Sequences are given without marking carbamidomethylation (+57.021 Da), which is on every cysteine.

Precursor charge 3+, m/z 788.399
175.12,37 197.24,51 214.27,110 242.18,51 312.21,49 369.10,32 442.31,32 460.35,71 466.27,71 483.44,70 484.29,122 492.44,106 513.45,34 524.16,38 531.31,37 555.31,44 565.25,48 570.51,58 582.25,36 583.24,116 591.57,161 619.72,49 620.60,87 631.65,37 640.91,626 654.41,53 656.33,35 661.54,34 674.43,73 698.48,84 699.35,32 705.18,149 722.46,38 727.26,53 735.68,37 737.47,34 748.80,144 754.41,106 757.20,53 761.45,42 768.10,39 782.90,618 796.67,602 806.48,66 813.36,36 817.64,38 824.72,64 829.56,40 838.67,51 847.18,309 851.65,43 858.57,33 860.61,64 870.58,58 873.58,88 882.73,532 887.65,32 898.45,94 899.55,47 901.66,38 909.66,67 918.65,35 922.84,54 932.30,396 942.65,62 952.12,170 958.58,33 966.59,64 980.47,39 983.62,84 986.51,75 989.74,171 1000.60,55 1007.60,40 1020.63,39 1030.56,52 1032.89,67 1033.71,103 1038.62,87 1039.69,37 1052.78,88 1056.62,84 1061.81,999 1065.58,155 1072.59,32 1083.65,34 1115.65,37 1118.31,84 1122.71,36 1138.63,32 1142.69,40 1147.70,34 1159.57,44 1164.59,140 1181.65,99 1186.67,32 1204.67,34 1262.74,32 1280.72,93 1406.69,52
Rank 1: QIGSDVATPVDVPTPPDVDRER (99%)
Mods: none | Formula: C100H163N29O37 | Calculated monoisotopic mass: 2362.1765 Da | Matched intensity: 56% | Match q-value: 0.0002 | Neutral mass: 2362.175 Da | Order not shown by the fragments: G3-S4, P9-V10, P13-T14, P15-D17, V18-D19
Ions assigned: 175.12 (y1), 460.35 (y3), 674.43 (y5), 983.62 (y8), 492.44 (y8++), 1181.65 (y10), 1280.72 (y11), 640.91 (y11++), 698.48 (y12++), 796.67 (y14++), 847.18 (y15++), 882.73 (y16++), 932.30 (y17++), 989.74 (y18++), 1061.81 (y20++), 1118.31 (y21++), 242.18 (b2), 1083.65 (b11), 1030.56 (b20++), 442.31 (y3-H2O), 656.33 (y5-H2O), 873.58 (y16-H2O++), 1052.78 (y20-H2O++), 484.29 (b5-NH3), 754.41 (b8-H2O), 1065.58 (b11-H2O), 214.27 (a2), 591.57 (y10++ or b12++), 1164.59 (y10-NH3 or b12-H2O)

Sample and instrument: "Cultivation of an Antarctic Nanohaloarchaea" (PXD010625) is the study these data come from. Sample details: run type: fraction series; organism: Candidatus Nanohaloarchaeum antarcticus with Halorubrum lacusprofundi (enrichment co-culture); material: cells (whole cell protein extract); extract: SDS-PAGE gel slice, in-gel trypsin digest; fraction: gel slice 52-95 kDa. Protein digestion was performed with trypsin. Instrument | Orbitrap Fusion Lumos. Low-resolution MS/MS; allow 0.5 m/z on fragment masses.